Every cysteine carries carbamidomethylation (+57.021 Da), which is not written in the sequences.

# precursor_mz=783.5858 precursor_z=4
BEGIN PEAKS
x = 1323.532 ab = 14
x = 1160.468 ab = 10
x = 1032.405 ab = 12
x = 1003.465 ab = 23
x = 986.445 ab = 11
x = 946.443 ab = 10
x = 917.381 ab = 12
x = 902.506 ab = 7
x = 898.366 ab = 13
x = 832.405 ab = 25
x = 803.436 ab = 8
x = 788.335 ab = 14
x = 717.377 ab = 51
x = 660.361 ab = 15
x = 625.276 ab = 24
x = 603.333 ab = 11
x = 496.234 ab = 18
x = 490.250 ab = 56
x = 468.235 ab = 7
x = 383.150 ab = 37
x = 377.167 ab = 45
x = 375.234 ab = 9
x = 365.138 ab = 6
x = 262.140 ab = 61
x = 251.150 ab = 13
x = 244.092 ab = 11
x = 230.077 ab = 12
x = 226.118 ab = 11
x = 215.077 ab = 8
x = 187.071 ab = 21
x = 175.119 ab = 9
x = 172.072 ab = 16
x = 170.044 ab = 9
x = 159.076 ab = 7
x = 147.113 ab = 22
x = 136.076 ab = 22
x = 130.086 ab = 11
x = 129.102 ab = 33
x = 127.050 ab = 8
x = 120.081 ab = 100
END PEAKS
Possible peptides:
  MNHLEYEDQYKDDNFGEGNDGGILDDK	high, 99%
Modified residues: none | Chemical formula: C132H191N35O52S | Precursor error: +1.4 ppm | Share of listed intensity explained: 90% | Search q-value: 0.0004 | Neutral mass: 3130.314 Da | Residues the ladder does not order: M1-H3, K11-N14, F15-E17
Fragment ions: F immonium at 120.08; y1-H2O+ at 129.10; y1-NH3+ at 130.09; Y immonium at 136.08; y1+ at 147.11; GE-CO internal at 159.08; GN internal at 172.07; GE internal at 187.07; DN internal at 230.08; DQ internal at 244.09; HL internal at 251.15; y2+ at 262.14; b3-H2O+ at 365.14; y3+ at 377.17; b3+ at 383.15; a4+ at 468.24; y4+ at 490.25; b4+ at 496.23; y5+ at 603.33; b5+ at 625.28; y6+ at 660.36; y7+ at 717.38; b6+ at 788.34; y8+ at 832.41; b14++ at 898.37; b7+ at 917.38; y9+ at 946.44; y10+ at 1003.47; b8+ at 1032.41; b9+ at 1160.47; b10+ at 1323.53

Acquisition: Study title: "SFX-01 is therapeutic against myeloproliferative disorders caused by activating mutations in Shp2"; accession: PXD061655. The sample derives from Mus musculus. Proteins were subjected to digestion with trypsin. What were the spectra measured on? Q Exactive.